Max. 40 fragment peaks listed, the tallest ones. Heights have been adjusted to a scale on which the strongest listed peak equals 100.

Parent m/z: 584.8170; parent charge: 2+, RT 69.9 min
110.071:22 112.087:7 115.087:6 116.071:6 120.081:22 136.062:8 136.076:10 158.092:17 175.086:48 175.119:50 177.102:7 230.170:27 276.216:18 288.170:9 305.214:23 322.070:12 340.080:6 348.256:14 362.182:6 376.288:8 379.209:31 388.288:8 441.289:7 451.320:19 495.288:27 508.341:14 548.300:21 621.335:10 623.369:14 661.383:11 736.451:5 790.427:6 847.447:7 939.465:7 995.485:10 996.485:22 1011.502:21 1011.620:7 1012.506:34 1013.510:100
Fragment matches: y1 +R 175.119, y3 +GF 379.209, y5 +IE 621.335, b3 +[TMTpro]-GGE 548.300, b4 +I 661.383, b5 +E 790.427, b6 +G 847.447, y1-NH3 158.092, y3-NH3 362.182, immonium R-NH3 112.087, immonium F 120.081, whole tag 305.214
Rank 1: [TMTpro]-GGEIEGFR
Match confidence: high
Elemental formula: C45[13C]7H82N12[15N]2O16
Calculated monoisotopic mass: 1167.6209 Da
Precursor error: -1.2 ppm
Explained intensity: 30%
Bond coverage: 5 of 7
Protein match: Transforming growth factor beta-1 proprotein (TGFB1, P01137)

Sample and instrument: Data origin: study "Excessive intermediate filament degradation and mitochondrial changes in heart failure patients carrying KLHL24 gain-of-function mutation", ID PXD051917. Taxon: Homo sapiens. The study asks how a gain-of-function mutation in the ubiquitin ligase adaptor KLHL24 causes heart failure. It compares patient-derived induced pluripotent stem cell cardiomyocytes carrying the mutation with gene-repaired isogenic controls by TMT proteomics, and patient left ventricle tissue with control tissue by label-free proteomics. The proteins underwent trypsin digestion. Which instrument and fragmentation? Orbitrap Exploris 480 and HCD.